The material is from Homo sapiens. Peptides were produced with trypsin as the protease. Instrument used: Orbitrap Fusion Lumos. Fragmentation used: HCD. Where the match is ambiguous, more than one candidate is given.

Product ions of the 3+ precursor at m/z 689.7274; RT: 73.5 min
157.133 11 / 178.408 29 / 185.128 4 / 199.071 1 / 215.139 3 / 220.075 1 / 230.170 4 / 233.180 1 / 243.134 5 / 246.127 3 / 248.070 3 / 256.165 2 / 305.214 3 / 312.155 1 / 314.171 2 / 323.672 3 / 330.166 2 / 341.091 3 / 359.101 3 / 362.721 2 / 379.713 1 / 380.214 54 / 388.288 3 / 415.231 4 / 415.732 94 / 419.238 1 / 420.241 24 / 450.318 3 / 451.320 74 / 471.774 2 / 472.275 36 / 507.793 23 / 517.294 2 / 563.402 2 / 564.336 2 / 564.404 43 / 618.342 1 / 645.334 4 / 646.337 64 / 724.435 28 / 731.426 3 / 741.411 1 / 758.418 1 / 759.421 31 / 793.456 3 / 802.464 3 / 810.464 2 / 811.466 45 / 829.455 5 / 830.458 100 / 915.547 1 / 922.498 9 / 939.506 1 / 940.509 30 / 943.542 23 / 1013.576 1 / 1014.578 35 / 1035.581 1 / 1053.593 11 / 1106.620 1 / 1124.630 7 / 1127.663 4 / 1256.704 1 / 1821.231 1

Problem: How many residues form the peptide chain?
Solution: Residues: 13.

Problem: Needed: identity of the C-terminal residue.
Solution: K, lysine.

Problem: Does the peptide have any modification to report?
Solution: Yes, it is modified: a TMTpro tag on the N-terminus, carbamidomethylation on C11 and a TMTpro tag on K13.

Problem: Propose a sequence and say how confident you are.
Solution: (+304.21)-DPELALAIESC(+57.02)LK(+304.21), 0.99

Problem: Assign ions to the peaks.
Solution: int LA-28 at 157.133; int LA at 185.128; int EL-28 at 215.139; int SC(+57.02)-28 at 220.075; int EL at 243.134; int SC(+57.02) at 248.070; int ALA at 256.165; intact tag at 305.214; int IES-18 at 312.155; int ELA at 314.171; int IES at 330.166; y3(2+) at 362.721; b1 at 420.241; y1 at 451.320; b2 at 517.294; y2 at 564.404; a3 at 618.342; b3 at 646.337; y3 at 724.435; a4 at 731.426; b4-18 at 741.411; b4 at 759.421; y4-18 at 793.456; a5 at 802.464; y4 at 811.466; b5 at 830.458; a6 at 915.547; y5-18 at 922.498; y5 at 940.509; b6 at 943.542; b7 at 1014.578; y6-18 at 1035.581; y6 at 1053.593; y7-18 at 1106.620; y7 at 1124.630; b8 at 1127.663; b9 at 1256.704

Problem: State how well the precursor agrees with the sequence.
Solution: Theory gives m/z 689.7266; the error is then +1.2 ppm.

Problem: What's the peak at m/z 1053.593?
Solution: m/z 1053.593, ion y6, the last 6 residues (IESCLK), charge 1+.

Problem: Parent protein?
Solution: Structural maintenance of chromosomes protein 6 (SMC6, Q96SB8), residues 516 to 528.

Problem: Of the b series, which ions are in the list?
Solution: b1, b2, b3, b4, b5, b6, b7, b8 and b9.